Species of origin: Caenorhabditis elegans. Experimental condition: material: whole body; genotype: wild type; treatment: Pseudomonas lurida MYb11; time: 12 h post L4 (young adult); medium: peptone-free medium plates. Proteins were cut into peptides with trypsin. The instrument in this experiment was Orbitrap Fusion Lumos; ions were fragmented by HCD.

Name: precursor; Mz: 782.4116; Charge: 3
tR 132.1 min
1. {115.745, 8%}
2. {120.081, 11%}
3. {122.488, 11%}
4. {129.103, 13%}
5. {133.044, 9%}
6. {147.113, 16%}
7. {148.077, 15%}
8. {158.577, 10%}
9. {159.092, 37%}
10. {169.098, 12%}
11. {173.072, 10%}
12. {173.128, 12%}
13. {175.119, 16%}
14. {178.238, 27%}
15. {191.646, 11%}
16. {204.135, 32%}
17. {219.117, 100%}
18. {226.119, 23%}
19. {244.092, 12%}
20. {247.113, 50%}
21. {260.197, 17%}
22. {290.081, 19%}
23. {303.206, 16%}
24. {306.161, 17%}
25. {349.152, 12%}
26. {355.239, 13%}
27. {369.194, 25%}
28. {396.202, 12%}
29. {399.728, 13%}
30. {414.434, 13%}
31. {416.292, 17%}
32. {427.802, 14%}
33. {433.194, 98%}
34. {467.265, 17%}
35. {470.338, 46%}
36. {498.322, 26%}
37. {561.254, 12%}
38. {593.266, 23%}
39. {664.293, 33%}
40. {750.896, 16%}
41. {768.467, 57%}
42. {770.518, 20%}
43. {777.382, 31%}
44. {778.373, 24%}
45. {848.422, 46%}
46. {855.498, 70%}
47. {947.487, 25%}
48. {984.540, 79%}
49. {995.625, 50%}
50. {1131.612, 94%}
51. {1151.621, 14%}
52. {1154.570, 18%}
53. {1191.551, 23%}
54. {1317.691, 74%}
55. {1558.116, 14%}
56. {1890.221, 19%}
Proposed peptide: N(deam)GKEYAIAVC(cam)ENPQIQILVGK
Conf.: 0.95
Elemental formula: C103H169N27O33S
Error: +1.4 ppm
Matched intensity: 25%
Bonds covered: 11 of 20
Taxon: Caenorhabditis elegans
Order not shown by the fragments: N1-Y5, C10-N12, P13-Q14, I15-I17
Ion assignments:
- y(1) +K, 147.113
- y(2) +G, 204.135
- y(3) +V, 303.206
- y(4) +L, 416.292
- y(7) +IQI, 770.518
- y(9) +PQ, 995.625
- y(9) 2+, 498.322
- b(5), 593.266
- b(6) +A, 664.293
- b(7) +I, 777.382
- b(8) +A, 848.422
- b(9) +V, 947.487
- y(1)-H2O, 129.103
- int(IQI), 355.239
- int(PQIQ), 467.265
- imm(C(cam)), 133.044